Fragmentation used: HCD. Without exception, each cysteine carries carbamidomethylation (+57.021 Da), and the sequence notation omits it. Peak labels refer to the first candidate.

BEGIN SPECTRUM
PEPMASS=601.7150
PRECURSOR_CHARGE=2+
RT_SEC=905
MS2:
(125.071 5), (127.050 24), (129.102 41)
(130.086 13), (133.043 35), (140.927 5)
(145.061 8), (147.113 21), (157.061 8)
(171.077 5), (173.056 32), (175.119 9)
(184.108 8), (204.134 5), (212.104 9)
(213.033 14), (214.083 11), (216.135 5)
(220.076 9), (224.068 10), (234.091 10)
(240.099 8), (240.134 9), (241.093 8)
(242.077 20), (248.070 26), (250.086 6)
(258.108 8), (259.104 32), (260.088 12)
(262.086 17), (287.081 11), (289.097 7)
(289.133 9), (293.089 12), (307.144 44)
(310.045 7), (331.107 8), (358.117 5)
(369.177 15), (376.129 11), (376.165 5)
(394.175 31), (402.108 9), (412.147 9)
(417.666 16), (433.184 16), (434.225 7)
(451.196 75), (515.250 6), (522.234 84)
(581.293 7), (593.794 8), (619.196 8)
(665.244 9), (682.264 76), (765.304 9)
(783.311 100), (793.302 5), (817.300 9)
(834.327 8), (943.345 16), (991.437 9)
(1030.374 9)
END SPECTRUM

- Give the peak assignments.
  129.102 y1-H2O, 130.086 y1-NH3, 133.043 imm C(cam), 145.061 a2, 147.113 y1, 173.056 b2, 220.076 int SC-CO, 234.091 int CT-CO, 242.077 b3-H2O, 248.070 int SC, 260.088 b3, 262.086 int CT, 289.097 int CAG, 289.133 y2-H2O, 307.144 y2, 376.129 int CAGS, 376.165 y3-H2O, 394.175 y3, 402.108 b4-H2O, 433.184 y4-H2O, 451.196 y4, 522.234 y5, 665.244 y6-NH3, 682.264 y6, 765.304 y7-H2O, 783.311 y7, 943.345 y8, 1030.374 y9

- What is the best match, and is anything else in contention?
  GDSCTCAGSCK
P(correct): 0.99
Other candidates: -

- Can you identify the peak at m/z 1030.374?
  m/z 1030.374 = y9; the last 9 residues (SCTCAGSCK), charge 1+.

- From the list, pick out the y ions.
  y1, y2, y3, y4, y5, y6, y7, y8 and y9.

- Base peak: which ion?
  The ion y7 accounts for m/z 783.311: the last 7 residues (TCAGSCK), charge 1+.